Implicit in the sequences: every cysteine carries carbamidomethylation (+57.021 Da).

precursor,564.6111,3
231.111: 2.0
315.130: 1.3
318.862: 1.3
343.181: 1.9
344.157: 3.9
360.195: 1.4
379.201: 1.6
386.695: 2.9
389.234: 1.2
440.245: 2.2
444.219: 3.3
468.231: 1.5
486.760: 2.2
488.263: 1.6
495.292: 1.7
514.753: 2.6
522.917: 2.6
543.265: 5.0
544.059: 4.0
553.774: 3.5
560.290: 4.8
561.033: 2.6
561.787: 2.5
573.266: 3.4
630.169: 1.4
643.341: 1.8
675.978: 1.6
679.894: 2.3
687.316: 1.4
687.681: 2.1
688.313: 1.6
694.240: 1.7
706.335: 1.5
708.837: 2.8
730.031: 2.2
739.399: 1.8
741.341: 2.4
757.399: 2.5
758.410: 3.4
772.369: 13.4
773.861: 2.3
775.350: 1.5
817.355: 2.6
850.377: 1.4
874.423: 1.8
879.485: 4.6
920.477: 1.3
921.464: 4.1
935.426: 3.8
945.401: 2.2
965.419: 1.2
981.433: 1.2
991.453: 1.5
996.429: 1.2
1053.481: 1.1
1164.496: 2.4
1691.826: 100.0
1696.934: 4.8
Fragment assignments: 379.201: b5^2; 543.265: b4; 708.837: b10^2; 739.399: b5-H2O; 757.399: b5; 772.369: y6; 920.477: b6; 935.426: y7; 1691.826: p
Candidate: REWAK(hib)YMEVHEK
Match probability: 40%
Measured neutral mass: 1690.811 Da

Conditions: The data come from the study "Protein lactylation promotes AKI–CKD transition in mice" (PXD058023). The analysed material came from Mus musculus. Experimental condition: material: kidney. Protease used: trypsin. Mass spectrometer used: timsTOF Pro. The peak lists were processed by MaxQuant, which moves fragments of known charge to their 1+ m/z.